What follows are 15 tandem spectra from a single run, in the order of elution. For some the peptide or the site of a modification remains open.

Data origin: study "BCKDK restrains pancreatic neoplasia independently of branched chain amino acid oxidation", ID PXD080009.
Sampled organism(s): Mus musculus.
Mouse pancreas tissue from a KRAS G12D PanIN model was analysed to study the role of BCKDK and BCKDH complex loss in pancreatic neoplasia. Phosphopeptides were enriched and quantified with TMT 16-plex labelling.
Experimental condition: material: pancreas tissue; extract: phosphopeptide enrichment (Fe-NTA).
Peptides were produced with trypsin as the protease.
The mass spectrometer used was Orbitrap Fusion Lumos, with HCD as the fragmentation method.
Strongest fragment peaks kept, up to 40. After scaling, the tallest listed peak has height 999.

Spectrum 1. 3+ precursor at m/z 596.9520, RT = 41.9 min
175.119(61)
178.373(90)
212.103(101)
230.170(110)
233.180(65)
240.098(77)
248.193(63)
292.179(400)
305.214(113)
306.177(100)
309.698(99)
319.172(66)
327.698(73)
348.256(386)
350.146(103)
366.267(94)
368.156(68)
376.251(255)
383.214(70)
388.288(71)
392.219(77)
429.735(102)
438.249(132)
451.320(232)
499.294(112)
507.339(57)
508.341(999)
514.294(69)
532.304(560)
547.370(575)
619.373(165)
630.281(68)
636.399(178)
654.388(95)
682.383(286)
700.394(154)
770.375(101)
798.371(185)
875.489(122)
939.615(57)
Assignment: [+304.2071]-ASS[+79.9663]PATS[+79.9663]SQGK[+304.2071] (0.35) / [+304.2071]-ASS[+79.9663]PATSS[+79.9663]QGK[+304.2071] (0.35) / [+304.2071]-ASS[+79.9663]PAT[+79.9663]SSQGK[+304.2071] (0.10) / [+304.2071]-AS[+79.9663]SPATS[+79.9663]SQGK[+304.2071] (0.05)
Same sequence; the site is what is uncertain.
Fragment annotation (best match): intact tag = 305.214; a1 = 348.256; b1 = 376.251; y1 = 451.320; y2 = 508.341; b3-H3PO4 = 532.304; y3-NH3 = 619.373; b3 = 630.281; y3 = 636.399; b5-H3PO4 = 700.394; a5 = 770.375; b5 = 798.371

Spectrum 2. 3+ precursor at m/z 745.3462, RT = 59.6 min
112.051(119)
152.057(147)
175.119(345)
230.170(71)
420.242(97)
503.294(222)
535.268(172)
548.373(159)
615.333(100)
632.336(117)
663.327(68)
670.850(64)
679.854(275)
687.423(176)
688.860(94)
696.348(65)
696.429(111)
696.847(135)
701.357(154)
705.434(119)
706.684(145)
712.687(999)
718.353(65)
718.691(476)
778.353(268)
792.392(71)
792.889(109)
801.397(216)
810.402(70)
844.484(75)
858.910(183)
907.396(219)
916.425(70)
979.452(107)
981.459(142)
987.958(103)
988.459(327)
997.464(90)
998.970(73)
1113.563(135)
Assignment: [+304.2071]-DDQDEVSSVRS[+79.9663]EGGTIR (0.90)
Calculated monoisotopic mass: 2233.0184 Da | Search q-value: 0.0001
Fragment annotation: y1 = 175.119; b1 = 420.242; y5 = 503.294; b2 = 535.268; y12-H3PO4++ = 615.333; y6 = 632.336; b3 = 663.327; y13-H3PO4++ = 679.854; y7-H3PO4 = 701.357; parent-H3PO4+++ = 712.687; b10++ = 718.353; b4 = 778.353; y15-H3PO4++ = 801.397; y16-H3PO4++ = 858.910; b5 = 907.396; b6-H2O = 988.459

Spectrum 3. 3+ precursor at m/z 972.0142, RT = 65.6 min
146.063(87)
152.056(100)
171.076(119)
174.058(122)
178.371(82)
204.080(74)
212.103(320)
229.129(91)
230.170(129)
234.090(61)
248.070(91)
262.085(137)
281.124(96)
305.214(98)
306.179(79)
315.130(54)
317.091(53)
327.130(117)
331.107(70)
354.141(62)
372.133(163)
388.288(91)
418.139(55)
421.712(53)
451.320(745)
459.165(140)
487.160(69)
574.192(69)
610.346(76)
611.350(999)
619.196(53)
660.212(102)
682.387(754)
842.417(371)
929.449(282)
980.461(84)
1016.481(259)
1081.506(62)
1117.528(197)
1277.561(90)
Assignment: [+42.0106]-MDPNC[+57.0215]SC[+57.0215]STGGS[+79.9663]C[+57.0215]TC[+57.0215]TSSC[+57.0215]AC[+57.0215]K[+304.2071] (0.25) / [+42.0106]-MDPNC[+57.0215]SC[+57.0215]S[+79.9663]TGGSC[+57.0215]TC[+57.0215]TSSC[+57.0215]AC[+57.0215]K[+304.2071] (0.25) / [+42.0106]-MDPNC[+57.0215]S[+79.9663]C[+57.0215]STGGSC[+57.0215]TC[+57.0215]TSSC[+57.0215]AC[+57.0215]K[+304.2071] (0.25) / [+42.0106]-MDPNC[+57.0215]SC[+57.0215]ST[+79.9663]GGSC[+57.0215]TC[+57.0215]TSSC[+57.0215]AC[+57.0215]K[+304.2071] (0.10)
Same sequence; the site is what is uncertain.
Fragment annotation (best match): a1 = 146.063; b1 = 174.058; int. PN = 212.103; int. C[+57.0215]T-CO = 234.090; int. C[+57.0215]S = 248.070; int. C[+57.0215]T = 262.085; intact tag = 305.214; y2++ = 306.179; int. DPN = 327.130; int. PNC[+57.0215] = 372.133; y4++ = 421.712; y1 = 451.320; int. PNC[+57.0215]S = 459.165; int. DPNC[+57.0215] = 487.160; y2 = 611.350; int. PNC[+57.0215]SC[+57.0215] = 619.196; b5 = 660.212; y3 = 682.387; y4 = 842.417; y5 = 929.449; y6 = 1016.481; y7 = 1117.528; y8 = 1277.561

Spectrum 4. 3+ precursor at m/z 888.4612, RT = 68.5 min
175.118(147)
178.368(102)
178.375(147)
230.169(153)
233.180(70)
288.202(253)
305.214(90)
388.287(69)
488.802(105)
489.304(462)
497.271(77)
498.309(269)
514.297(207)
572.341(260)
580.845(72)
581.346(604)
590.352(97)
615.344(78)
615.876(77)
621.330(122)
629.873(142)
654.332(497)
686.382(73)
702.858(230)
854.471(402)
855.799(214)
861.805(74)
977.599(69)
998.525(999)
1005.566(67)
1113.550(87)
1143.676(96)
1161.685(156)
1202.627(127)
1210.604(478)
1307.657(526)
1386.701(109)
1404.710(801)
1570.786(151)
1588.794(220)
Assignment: [+304.2071]-GNK[+304.2071]S[+79.9663]PSPPPDGSPAATPEIR (0.90) / [+304.2071]-GNK[+304.2071]SPS[+79.9663]PPPDGSPAATPEIR (0.10)
Same sequence; the site is what is uncertain.
Calculated monoisotopic mass: 2662.3613 Da
Fragment annotation (best match): y1 = 175.118; y2 = 288.202; intact tag = 305.214; b4-H3PO4++ = 489.304; y4-NH3 = 497.271; y4 = 514.297; b6-H3PO4++ = 581.346; y5 = 615.344; b6-H2O++ = 621.330; b7-H3PO4++ = 629.873; y13++ = 654.332; y6 = 686.382; y14++ = 702.858; y8 = 854.471; parent-H3PO4+++ = 855.799; b4-H3PO4 = 977.599; y10 = 998.525; y11 = 1113.550; b6-H3PO4 = 1161.685; y12 = 1210.604; y13 = 1307.657; y14-H2O = 1386.701; y14 = 1404.710; y16-H2O = 1570.786; y16 = 1588.794

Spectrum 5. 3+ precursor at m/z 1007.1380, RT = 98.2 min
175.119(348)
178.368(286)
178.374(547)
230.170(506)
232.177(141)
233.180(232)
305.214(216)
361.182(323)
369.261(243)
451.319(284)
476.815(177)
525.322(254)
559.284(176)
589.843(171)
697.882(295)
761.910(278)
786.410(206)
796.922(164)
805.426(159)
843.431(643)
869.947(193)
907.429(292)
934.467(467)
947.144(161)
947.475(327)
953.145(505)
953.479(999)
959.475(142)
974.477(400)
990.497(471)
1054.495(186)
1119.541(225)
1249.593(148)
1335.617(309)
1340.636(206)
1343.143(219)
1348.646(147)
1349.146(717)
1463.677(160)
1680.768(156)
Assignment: [+304.2071]-K[+304.2071]GWS[+79.9663]ESEQSEEFGGGIATM[+15.9949]ER (0.98)
Calculated monoisotopic mass: 3018.3927 Da | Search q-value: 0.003
Fragment annotation: y1 = 175.119; intact tag = 305.214; b1++ = 369.261; b4-H3PO4++ = 525.322; y5-CH4SO = 559.284; b5-H3PO4++ = 589.843; b7-H3PO4++ = 697.882; b8-H3PO4++ = 761.910; y8-CH4SO = 786.410; b9-H3PO4++ = 805.426; y9-CH4SO = 843.431; b10-H3PO4++ = 869.947; y9 = 907.429; b11-H3PO4++ = 934.467; parent-H3PO4+++ = 974.477; y10-CH4SO = 990.497; y10 = 1054.495; y11-CH4SO = 1119.541; y13-CH4SO = 1335.617; y14-CH4SO = 1463.677

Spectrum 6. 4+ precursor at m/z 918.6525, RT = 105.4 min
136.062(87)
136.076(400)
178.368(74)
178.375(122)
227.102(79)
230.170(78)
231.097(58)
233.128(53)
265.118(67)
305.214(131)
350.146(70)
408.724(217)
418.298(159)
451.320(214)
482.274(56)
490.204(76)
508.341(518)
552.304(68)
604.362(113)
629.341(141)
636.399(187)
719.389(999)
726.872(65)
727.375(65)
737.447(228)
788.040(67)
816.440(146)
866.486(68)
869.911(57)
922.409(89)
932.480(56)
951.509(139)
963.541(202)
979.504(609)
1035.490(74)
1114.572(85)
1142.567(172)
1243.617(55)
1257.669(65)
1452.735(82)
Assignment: [+304.2071]-LGEDPYYTENGGGQGYS[+79.9663]SGPGAS[+79.9663]PETQGK[+304.2071] (0.45) / [+304.2071]-LGEDPYYTENGGGQGYSS[+79.9663]GPGAS[+79.9663]PETQGK[+304.2071] (0.35) / [+304.2071]-LGEDPYYTENGGGQGY[+79.9663]SSGPGAS[+79.9663]PETQGK[+304.2071] (0.15)
Same sequence; the site is what is uncertain.
Fragment annotation (best match): imm Y = 136.076; int. PE = 227.102; int. TE = 231.097; int. YT = 265.118; intact tag = 305.214; b1 = 418.298; y1 = 451.320; y6++ = 482.274; y2 = 508.341; y8-H3PO4++ = 552.304; b3 = 604.362; y10-H3PO4++ = 629.341; y3 = 636.399; b4 = 719.389; y4 = 737.447; b5 = 816.440; y5 = 866.486; a6 = 951.509; y6 = 963.541; b6 = 979.504; a7 = 1114.572; b7 = 1142.567; b8 = 1243.617; y10-H3PO4 = 1257.669

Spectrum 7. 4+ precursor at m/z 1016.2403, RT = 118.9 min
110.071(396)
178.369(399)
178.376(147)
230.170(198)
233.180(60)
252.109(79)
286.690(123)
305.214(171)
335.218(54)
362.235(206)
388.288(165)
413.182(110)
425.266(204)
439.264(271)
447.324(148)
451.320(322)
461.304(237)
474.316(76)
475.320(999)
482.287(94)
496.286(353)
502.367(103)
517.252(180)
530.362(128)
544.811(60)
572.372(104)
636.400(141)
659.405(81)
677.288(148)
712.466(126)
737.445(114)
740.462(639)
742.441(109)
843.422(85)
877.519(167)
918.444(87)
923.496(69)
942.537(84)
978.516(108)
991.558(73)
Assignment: [+304.2071]-GLPPAHNPWEPK[+304.2071]PDWAC[+57.0215]SGS[+79.9663]LGS[+79.9663]DTGQK[+304.2071] (0.40) / [+304.2071]-GLPPAHNPWEPK[+304.2071]PDWAC[+57.0215]S[+79.9663]GSLGS[+79.9663]DTGQK[+304.2071] (0.40) / [+304.2071]-GLPPAHNPWEPK[+304.2071]PDWAC[+57.0215]S[+79.9663]GS[+79.9663]LGSDTGQK[+304.2071] (0.10)
Same sequence; the site is what is uncertain.
Fragment annotation (best match): imm H = 110.071; int. HN = 252.109; intact tag = 305.214; b1 = 362.235; int. PWE = 413.182; b6++ = 439.264; a2 = 447.324; y1 = 451.320; b2 = 475.320; b7++ = 496.286; int. PK[+304.2071]-CO = 502.367; int. PPAHN = 517.252; int. PK[+304.2071] = 530.362; b8++ = 544.811; b3 = 572.372; y3 = 636.400; int. EPK[+304.2071] = 659.405; a5 = 712.466; y4 = 737.445; b5 = 740.462; int. PK[+304.2071]PD = 742.441; b6 = 877.519; int. PWEPK[+304.2071] = 942.537; y7-H3PO4 = 978.516; b7 = 991.558

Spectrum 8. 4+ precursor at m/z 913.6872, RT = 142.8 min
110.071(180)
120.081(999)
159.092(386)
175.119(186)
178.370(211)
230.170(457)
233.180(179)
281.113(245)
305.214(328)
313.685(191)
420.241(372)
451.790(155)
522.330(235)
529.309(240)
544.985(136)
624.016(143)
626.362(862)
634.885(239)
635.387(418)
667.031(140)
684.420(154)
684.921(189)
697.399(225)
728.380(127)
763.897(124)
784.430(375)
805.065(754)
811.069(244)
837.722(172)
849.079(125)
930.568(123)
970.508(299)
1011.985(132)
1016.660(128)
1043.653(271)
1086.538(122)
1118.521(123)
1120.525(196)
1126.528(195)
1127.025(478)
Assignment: [+304.2071]-RELAGVLPQVHGS[+79.9663]WES[+79.9663]LNEDWSAPPASVR (0.90)
Calculated monoisotopic mass: 3650.7245 Da | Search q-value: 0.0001
Fragment annotation: imm H = 110.071; imm W = 159.092; y1 = 175.119; intact tag = 305.214; y6++ = 313.685; b7++ = 522.330; y5 = 529.309; y6 = 626.362; b9++ = 634.885; b10++ = 684.420; b10++ 13C = 684.921; y7 = 697.399; y8 = 784.430; b6 = 930.568; y9 = 970.508; b7 = 1043.653

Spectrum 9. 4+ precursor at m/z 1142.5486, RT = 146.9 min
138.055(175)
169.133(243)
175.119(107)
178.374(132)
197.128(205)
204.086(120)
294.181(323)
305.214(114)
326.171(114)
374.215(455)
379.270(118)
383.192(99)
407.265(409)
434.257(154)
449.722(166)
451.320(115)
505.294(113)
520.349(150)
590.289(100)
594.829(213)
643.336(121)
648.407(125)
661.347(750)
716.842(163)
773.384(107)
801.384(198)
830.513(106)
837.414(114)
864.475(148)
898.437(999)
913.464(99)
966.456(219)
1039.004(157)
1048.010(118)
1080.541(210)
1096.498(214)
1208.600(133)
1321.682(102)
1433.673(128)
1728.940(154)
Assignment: [+304.2071]-EASS[+79.9663]PPTHIQLQEEMEPVEGPAPPVLIQLS[+79.9663]PPNTDAGAR (0.60) / [+304.2071]-EAS[+79.9663]SPPTHIQLQEEMEPVEGPAPPVLIQLS[+79.9663]PPNTDAGAR (0.30)
Same sequence; the site is what is uncertain.
Fragment annotation (best match): int. PV-CO = 169.133; y1 = 175.119; int. PV = 197.128; int. PPV = 294.181; intact tag = 305.214; int. EPV = 326.171; y4 = 374.215; int. PVEG = 383.192; int. PPVL = 407.265; b1 = 434.257; y9++ = 449.722; b2 = 505.294; int. PPVLI = 520.349; y6 = 590.289; int. PPVLIQ = 648.407; b4-H3PO4 = 661.347; b10++ = 716.842; b11++ = 773.384; y8 = 801.384; b12++ = 837.414; y17-H3PO4++ = 864.475; y9 = 898.437; y17++ = 913.464; b14++ = 966.456; y11-H3PO4 = 1080.541; b16++ = 1096.498; y12-H3PO4 = 1208.600; y13-H3PO4 = 1321.682

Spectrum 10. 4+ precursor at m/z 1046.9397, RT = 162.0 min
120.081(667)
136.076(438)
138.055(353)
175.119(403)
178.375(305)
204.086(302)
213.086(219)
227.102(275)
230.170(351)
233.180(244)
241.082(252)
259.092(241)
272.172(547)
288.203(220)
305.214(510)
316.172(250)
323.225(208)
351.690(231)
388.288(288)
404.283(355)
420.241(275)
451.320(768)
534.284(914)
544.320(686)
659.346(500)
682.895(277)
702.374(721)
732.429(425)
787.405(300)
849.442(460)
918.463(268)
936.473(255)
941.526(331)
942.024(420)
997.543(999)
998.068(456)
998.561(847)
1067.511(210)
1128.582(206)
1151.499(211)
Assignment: [+304.2071]-SQEDEEEIS[+79.9663]TS[+79.9663]PGVSEFVSDAFDTC[+57.0215]SLNQEDLR (0.10) / [+304.2071]-SQEDEEEISTS[+79.9663]PGVSEFVS[+79.9663]DAFDTC[+57.0215]SLNQEDLR (0.05) / [+304.2071]-SQEDEEEISTS[+79.9663]PGVS[+79.9663]EFVSDAFDTC[+57.0215]SLNQEDLR (0.05)
Same sequence; the site is what is uncertain.
Fragment annotation (best match): imm F = 120.081; y1 = 175.119; y2 = 288.203; intact tag = 305.214; b7 = 1151.499

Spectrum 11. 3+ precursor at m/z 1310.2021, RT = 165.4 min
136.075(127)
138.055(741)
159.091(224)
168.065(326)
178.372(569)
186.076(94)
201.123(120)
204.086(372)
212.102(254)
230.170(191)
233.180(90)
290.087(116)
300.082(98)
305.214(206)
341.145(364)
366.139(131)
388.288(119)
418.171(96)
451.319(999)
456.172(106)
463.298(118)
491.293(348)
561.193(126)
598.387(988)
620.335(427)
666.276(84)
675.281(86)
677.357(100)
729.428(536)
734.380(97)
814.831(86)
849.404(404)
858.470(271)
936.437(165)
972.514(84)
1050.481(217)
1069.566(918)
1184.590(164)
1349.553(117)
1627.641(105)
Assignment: [+304.2071]-WEGGDSNS[+79.9663]DDYDLESDMSNGWDPNEMFK[+304.2071] (0.98)
Calculated monoisotopic mass: 3927.6050 Da
Fragment annotation: imm Y = 136.075; imm W = 159.091; int. PN = 212.102; intact tag = 305.214; int. PNE = 341.145; y1 = 451.319; int. DPNE = 456.172; a1 = 463.298; b1 = 491.293; y2 = 598.387; b2 = 620.335; b3 = 677.357; y3 = 729.428; b4 = 734.380; b5 = 849.404; y4 = 858.470; b6 = 936.437; y5 = 972.514; b7 = 1050.481; y6 = 1069.566; y7 = 1184.590; b10-H3PO4 = 1349.553; b12-H3PO4 = 1627.641

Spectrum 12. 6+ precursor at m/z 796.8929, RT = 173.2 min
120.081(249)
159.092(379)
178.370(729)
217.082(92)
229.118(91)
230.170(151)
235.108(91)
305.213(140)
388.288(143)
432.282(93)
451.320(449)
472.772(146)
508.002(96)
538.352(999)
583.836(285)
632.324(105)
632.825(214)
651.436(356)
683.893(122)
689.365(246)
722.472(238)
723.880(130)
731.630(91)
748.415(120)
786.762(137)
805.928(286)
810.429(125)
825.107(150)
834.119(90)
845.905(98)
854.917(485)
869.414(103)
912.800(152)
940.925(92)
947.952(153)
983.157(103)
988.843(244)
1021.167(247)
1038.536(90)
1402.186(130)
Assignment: [+304.2071]-K[+304.2071]GS[+79.9663]STDISEDWEK[+304.2071]DFDLDMTEEEVQM[+15.9949]ALSK[+304.2071] (0.55) / [+304.2071]-K[+304.2071]GS[+79.9663]STDISEDWEK[+304.2071]DFDLDM[+15.9949]TEEEVQMALSK[+304.2071] (0.30)
Same sequence; the site is what is uncertain.
Fragment annotation (best match): imm F = 120.081; imm W = 159.092; int. TD = 217.082; int. DI = 229.118; intact tag = 305.213; b3-H3PO4++ = 432.282; y1 = 451.320; y2 = 538.352; b6-H3PO4++ = 583.836; b6++ = 632.825; y3 = 651.436; b8-H3PO4++ = 683.893; b7++ = 689.365; y4 = 722.472; b8-H2O++ = 723.880; b9-H3PO4++ = 748.415; b10-H3PO4++ = 805.928; int. K[+304.2071]DFD = 810.429; b10-H2O++ = 845.905; b10++ = 854.917; b11++ = 947.952; b18+++ = 1021.167

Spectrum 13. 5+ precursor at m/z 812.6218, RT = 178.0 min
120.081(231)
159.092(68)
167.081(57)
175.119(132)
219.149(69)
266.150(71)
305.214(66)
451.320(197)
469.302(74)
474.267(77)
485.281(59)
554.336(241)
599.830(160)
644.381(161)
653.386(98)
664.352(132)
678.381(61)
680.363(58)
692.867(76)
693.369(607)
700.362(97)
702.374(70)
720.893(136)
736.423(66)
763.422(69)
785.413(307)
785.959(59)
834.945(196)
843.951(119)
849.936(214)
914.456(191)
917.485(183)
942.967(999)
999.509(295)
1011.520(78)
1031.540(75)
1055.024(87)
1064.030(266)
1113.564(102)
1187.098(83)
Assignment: [+304.2071]-AEK[+304.2071]TS[+79.9663]PTPSVFVELGEEELEAVTARPEAVER (0.85) / [+304.2071]-AEK[+304.2071]T[+79.9663]SPTPSVFVELGEEELEAVTARPEAVER (0.10)
Same sequence; the site is what is uncertain.
Calculated monoisotopic mass: 4058.0746 Da | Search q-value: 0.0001
Fragment annotation (best match): imm F = 120.081; y1 = 175.119; intact tag = 305.214; b3++ = 469.302; y4 = 474.267; b5-H3PO4++ = 554.336; y11++ = 599.830; b7-H3PO4++ = 653.386; y12++ = 664.352; b7-H2O++ = 693.369; y6 = 700.362; b7++ = 702.374; y13++ = 720.893; y14++ = 785.413; b10-H2O++ = 834.945; b10++ = 843.951; y15++ = 849.936; y16++ = 914.456; b11++ = 917.485; y17++ = 942.967; y18++ = 999.509; y9-NH3 = 1011.520; b13++ = 1031.540; y19-H2O++ = 1055.024; y19++ = 1064.030; y20++ = 1113.564; y21++ = 1187.098

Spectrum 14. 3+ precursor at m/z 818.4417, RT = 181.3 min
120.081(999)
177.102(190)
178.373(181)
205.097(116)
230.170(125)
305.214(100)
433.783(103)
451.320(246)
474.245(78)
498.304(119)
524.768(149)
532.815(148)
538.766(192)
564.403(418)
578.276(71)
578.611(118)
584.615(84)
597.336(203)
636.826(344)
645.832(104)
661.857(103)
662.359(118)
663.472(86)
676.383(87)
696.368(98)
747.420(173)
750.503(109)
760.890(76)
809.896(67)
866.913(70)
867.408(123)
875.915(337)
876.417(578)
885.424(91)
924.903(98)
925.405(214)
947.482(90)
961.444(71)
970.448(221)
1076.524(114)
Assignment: [+304.2071]-LEEAMS[+79.9663]ELTLTTSVLK[+304.2071] (0.99)
Calculated monoisotopic mass: 2452.3033 Da | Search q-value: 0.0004
Fragment annotation: intact tag = 305.214; y1 = 451.320; y2 = 564.403; y3 = 663.472; b3 = 676.383; b4 = 747.420; y4 = 750.503; b6-H3PO4 = 947.482; b7-H3PO4 = 1076.524

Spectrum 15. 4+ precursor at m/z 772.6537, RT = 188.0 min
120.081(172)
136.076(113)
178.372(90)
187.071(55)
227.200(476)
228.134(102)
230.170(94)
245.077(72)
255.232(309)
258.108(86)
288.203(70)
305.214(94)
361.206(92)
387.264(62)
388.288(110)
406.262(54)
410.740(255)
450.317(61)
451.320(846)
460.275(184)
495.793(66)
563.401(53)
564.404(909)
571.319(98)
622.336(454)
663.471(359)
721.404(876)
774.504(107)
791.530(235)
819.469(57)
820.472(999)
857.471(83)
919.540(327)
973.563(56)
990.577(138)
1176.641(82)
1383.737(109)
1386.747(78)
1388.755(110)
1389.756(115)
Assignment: [+304.2071]-TTDVVVAGEFDQGSDEENVQVLK[+304.2071] (0.99)
Calculated monoisotopic mass: 3086.5905 Da | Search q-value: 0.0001
Fragment annotation: imm F = 120.081; int. GE = 187.071; int. VQ = 228.134; int. DE = 245.077; int. AGE = 258.108; intact tag = 305.214; b1 = 406.262; y1 = 451.320; y2 = 564.404; b3 = 622.336; y3 = 663.471; b4 = 721.404; y4-NH3 = 774.504; y4 = 791.530; b5 = 820.472; b6 = 919.540; b7 = 990.577; b9 = 1176.641